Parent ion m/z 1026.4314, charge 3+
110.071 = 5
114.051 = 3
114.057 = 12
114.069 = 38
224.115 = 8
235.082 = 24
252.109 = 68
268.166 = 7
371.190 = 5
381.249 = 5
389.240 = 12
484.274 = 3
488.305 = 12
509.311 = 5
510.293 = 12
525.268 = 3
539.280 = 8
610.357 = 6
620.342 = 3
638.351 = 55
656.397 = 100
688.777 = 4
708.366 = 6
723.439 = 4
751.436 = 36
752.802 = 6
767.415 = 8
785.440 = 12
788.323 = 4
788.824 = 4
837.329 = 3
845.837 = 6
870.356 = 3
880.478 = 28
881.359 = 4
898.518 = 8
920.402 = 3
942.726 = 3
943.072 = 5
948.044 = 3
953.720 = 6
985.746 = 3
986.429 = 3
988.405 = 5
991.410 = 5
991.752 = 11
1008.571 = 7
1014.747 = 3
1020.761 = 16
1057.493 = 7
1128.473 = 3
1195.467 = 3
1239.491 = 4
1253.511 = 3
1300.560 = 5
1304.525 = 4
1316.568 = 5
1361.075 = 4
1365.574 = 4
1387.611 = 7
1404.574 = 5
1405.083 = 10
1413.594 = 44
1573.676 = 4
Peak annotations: 708.366 -> y6, 1057.493 -> y9 +AYD, 1316.568 -> y12 +GSD, 1387.611 -> y13 +A, 1573.676 -> y15 +AD, 1128.473 -> y22(2+), 1413.594 -> y28(2+), 942.726 -> y28(3+), 252.109 -> b2 +NH, 1239.491 -> b13, 688.777 -> b14(2+) +H, 752.802 -> b15(2+) +Q, 788.323 -> b16(2+) +A, 845.837 -> b17(2+) +D, 881.359 -> b18(2+) +A, 1404.574 -> y28-H2O(2+), 1405.083 -> y28-NH3(2+), 235.082 -> b2-NH3, 837.329 -> b17-NH3(2+), 224.115 -> a2, 1020.761 -> precursor-NH3(3+), 110.071 -> Imm-H, 788.824 -> b16(2+) M+1
Possible identities:
- NHPEGSEASGSGEHQADAGSDAYDRDFALS: 0.90
PTMs: none
Calculated monoisotopic mass: 3076.2667 Da
Precursor mass error: +1.8 ppm
Cleavages seen: 10 of 29

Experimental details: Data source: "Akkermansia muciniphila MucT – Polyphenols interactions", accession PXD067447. Sample source (organism): Akkermansia muciniphila ATCC BAA-835. Experimental condition: strain: MucT (ATCC BAA-835); material: cells; medium: basal medium; treatment: vehicle control; time: 12 h. Proteins were cut into peptides with trypsin. Precursors were fragmented using HCD; instrument: Orbitrap Exploris 480.